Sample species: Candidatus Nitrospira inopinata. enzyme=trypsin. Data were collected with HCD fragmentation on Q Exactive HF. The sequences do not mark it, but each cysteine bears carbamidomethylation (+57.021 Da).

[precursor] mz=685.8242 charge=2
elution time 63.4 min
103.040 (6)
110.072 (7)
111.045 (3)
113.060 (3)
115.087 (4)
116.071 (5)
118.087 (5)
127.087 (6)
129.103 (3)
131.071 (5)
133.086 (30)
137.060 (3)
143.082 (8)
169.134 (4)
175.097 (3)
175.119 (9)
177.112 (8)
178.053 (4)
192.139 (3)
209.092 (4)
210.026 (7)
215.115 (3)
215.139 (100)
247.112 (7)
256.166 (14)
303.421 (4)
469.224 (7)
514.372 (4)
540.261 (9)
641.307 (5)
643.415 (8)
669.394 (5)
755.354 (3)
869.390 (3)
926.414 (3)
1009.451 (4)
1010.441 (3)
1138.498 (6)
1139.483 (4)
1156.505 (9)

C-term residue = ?
The residue is valine (V).

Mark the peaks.
- 110.072: Imm-H
- 118.087: y1
- 215.139: y2
- 469.224: b4
- 540.261: b5
- 641.307: b6
- 755.354: b7
- 869.390: b8
- 926.414: b9
- 1009.451: b10-H2O
- 1010.441: b10-NH3
- 1138.498: b11-H2O
- 1139.483: b11-NH3
- 1156.505: b11

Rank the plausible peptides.
MTVHATNNGTEPV
Probability: 99%

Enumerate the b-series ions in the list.
b4, b5, b6, b7, b8, b9 and b11.

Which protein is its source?
Ammonia monooxygenase, subunit B (amoB, A0A0S4KWM9), residues 300 to 312.